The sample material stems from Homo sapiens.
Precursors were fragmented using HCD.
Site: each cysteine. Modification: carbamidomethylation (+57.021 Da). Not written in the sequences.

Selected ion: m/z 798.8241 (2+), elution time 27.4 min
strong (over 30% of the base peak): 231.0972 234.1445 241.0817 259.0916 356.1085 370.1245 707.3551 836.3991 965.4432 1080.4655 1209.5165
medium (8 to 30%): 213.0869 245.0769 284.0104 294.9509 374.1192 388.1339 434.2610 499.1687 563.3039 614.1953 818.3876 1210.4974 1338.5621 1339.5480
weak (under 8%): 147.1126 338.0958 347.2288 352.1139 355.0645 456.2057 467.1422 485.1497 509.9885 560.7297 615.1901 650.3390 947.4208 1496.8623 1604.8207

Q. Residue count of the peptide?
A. Length: 14 residues.

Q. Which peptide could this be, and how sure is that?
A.
#1 EEEEDEEGSESISK, 99%

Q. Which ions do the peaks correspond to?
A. y1 at 147.1126, y2 at 234.1445, y3 at 347.2288, y4 at 434.2610, y5 at 563.3039, y6 at 650.3390, y7 at 707.3551, y8 at 836.3991, y9 at 965.4432, y10 at 1080.4655, y11 at 1209.5165, y12 at 1338.5621, b2 at 259.0916, b3 at 388.1339, y8-H2O at 818.3876, y9-H2O at 947.4208, b2-H2O at 241.0817, b3-H2O at 370.1245, b4-H2O at 499.1687, b5-H2O at 614.1953, a2 at 231.0972, internal ED at 245.0769, internal EED-H2O at 356.1085, internal EED at 374.1192

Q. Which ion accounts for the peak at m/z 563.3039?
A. m/z: 563.3039 | Ion: y5 | Description: the last 5 residues (ESISK), charge 1+

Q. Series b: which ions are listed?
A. b2 and b3.

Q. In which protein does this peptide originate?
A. Protein phosphatase methylesterase 1 (PPME1, Q9Y570), residues 257 to 270.

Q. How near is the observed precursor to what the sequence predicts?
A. The calculated m/z equals 798.8234; accordingly, the error equals +0.9 ppm.